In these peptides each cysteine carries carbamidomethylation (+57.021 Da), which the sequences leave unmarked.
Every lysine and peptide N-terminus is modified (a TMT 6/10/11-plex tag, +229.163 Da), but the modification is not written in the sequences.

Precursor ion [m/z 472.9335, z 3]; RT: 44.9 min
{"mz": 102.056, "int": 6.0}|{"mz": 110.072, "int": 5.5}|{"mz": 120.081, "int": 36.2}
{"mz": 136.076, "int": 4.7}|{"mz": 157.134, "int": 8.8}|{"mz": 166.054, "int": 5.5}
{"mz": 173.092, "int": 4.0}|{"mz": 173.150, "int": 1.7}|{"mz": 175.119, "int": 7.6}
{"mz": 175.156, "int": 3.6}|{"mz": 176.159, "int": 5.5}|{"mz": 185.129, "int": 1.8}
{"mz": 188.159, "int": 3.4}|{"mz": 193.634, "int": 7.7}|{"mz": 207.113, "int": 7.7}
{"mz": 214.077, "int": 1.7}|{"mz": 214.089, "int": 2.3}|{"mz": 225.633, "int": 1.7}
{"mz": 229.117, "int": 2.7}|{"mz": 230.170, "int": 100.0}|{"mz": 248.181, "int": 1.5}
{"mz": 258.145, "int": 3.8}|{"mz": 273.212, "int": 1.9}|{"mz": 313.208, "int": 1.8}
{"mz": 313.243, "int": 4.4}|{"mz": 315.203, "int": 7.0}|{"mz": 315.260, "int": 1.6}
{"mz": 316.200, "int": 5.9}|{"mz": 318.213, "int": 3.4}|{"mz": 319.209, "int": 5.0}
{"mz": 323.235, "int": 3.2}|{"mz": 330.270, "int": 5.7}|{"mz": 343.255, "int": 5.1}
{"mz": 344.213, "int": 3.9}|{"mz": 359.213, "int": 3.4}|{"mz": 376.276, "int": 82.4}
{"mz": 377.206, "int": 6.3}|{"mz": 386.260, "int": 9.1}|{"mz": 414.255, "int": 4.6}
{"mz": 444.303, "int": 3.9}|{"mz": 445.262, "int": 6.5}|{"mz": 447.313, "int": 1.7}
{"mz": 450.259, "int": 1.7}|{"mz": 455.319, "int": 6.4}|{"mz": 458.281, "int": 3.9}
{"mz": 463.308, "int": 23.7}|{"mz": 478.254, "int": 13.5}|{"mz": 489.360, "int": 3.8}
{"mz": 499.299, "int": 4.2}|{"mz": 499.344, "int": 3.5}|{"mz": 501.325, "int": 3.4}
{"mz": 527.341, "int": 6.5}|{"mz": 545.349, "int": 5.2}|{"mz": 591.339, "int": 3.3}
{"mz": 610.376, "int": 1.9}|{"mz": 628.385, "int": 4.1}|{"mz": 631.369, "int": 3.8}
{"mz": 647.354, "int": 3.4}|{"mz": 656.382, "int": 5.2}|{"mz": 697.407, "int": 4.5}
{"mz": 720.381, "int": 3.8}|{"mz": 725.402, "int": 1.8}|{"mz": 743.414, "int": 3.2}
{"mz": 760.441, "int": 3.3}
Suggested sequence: M[+15.9949]TLESFSK
Confidence: 99%
Also possible: none
Mods: oxidation on M1 | Elemental formula: C57[13C]8H107N11[15N]2O19S | Calculated monoisotopic mass: 1415.7736 Da | Mass error: +3.6 ppm | Matched intensity: 60% | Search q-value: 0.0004 | Protein match: Glutathione S-transferase omega-1 (Gsto1, O09131) | Protein positions: 115-122 | Species: Mus musculus | Observed mass: 1415.779 Da | Order taken from the database: none
Annotated peaks: 102.06 immonium E; 120.08 immonium F; 230.17 intact tag; 376.28 y1+; 377.21 b1+; 414.26 b2-CH4SO+; 450.26 a2+; 463.31 y2+; 478.25 b2+; 527.34 b3-CH4SO+; 591.34 b3+; 610.38 y3+; 656.38 b4-CH4SO+; 697.41 y4+; 720.38 b4+; 743.41 b5-CH4SO+

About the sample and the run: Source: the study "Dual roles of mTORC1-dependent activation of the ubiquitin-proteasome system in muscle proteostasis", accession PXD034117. Sampled organism(s): Mus musculus. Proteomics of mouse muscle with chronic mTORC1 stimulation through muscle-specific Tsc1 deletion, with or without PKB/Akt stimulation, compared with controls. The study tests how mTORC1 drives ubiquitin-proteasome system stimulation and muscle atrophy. Conditions of this sample: material: skeletal muscle. Digestion protease: trypsin. Note that the instrument was Q Exactive HF.